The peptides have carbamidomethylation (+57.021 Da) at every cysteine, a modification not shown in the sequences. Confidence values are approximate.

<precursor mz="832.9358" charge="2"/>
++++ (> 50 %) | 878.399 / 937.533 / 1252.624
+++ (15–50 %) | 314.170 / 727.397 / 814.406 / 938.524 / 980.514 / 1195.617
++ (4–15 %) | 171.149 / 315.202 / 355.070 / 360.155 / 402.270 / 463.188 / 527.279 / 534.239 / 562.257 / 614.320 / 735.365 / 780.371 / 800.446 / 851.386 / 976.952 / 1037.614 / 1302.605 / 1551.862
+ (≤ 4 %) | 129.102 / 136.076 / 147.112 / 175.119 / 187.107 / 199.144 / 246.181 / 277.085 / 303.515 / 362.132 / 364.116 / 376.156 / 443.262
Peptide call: VVDVGGGTGFCTLGVVK
Assignment confidence: 99%
Monoisotopic mass: 1663.8603 Da | Explained intensity: 32% | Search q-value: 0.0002 | Measured neutral mass: 1663.857 Da
Matched peaks: 129.102 y1-H2O, 147.112 y1, 171.149 a2, 199.144 b2, 246.181 y2, 314.170 b3, 402.270 y4, 527.279 b6, 980.514 y9, 1195.617 y12, 1252.624 y13, 1302.605 b14-H2O

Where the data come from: The sample was taken from Chlamydomonas reinhardtii. Sample conditions: material: cells, membrane-enriched pellet; treatment: control (UV-B blocked); time: 16 h; medium: High Salt Medium. Protein digestion was performed with trypsin. The peptides were measured on Q Exactive HF.